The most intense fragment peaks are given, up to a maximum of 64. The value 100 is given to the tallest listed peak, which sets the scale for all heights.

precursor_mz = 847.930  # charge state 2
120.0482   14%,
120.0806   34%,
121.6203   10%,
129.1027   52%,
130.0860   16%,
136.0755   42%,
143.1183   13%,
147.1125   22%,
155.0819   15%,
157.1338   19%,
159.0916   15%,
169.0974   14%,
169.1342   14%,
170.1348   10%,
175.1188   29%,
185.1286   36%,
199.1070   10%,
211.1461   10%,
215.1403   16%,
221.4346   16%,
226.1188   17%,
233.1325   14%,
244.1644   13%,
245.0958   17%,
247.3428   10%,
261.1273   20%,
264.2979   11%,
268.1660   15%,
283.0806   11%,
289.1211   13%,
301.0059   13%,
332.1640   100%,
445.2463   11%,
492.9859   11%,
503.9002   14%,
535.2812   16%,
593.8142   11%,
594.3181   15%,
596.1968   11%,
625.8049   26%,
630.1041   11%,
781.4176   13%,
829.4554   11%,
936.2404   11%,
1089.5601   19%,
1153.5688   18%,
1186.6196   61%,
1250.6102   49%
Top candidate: ALM(ox)LPPGM(ox)AFVSVSDK (confidence 0.90)
Formula: C75H123N17O23S2
Theoretical neutral mass: 1693.8419 Da
Explained intensity: 46%
Bond coverage: 7 of 15
From protein: Serine-glyoxylate transaminase (sgaA, A0A0K2GGS4)
Location: 192-207
Protein's organism: Nitrospira moscoviensis
Observed mass: 1693.845 Da
Labelled peaks:
120.0482   14% ?,
120.0806   34% immonium F,
121.6203   10% ?,
129.1027   52% y1-H2O,
130.0860   16% y1-NH3,
136.0755   42% ?,
143.1183   13% ?,
147.1125   22% y1,
155.0819   15% ?,
157.1338   19% a2,
159.0916   15% ?,
169.0974   14% ?,
169.1342   14% ?,
170.1348   10% ?,
175.1188   29% ?,
185.1286   36% b2,
199.1070   10% ?,
211.1461   10% ?,
215.1403   16% ?,
221.4346   16% ?,
226.1188   17% ?,
233.1325   14% ?,
244.1644   13% ?,
245.0958   17% ?,
247.3428   10% ?,
261.1273   20% ?,
264.2979   11% ?,
268.1660   15% b3-CH4SO,
283.0806   11% ?,
289.1211   13% ?,
301.0059   13% ?,
332.1640   100% b3,
445.2463   11% b4,
492.9859   11% ?,
503.9002   14% ?,
535.2812   16% y5,
593.8142   11% ?,
594.3181   15% ?,
596.1968   11% ?,
625.8049   26% y12++,
630.1041   11% ?,
781.4176   13% y7,
829.4554   11% ?,
936.2404   11% ?,
1089.5601   19% y11-CH4SO,
1153.5688   18% y11,
1186.6196   61% ?,
1250.6102   49% y12

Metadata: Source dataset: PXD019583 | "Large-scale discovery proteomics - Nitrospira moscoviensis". The sample analysed here came from Nitrospira moscoviensis. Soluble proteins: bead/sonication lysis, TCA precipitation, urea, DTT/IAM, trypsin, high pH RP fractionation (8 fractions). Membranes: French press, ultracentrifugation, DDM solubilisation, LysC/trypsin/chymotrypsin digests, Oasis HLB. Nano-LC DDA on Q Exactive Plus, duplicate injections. Experimental condition: strain: M-1; genome: NZ_CP011801.1; material: cells; medium: NOB mineral salts medium with nitrite; setting: membrane bioreactor, steady state; extract: membrane protein fraction (DDM solubilised). Digestion enzyme: trypsin.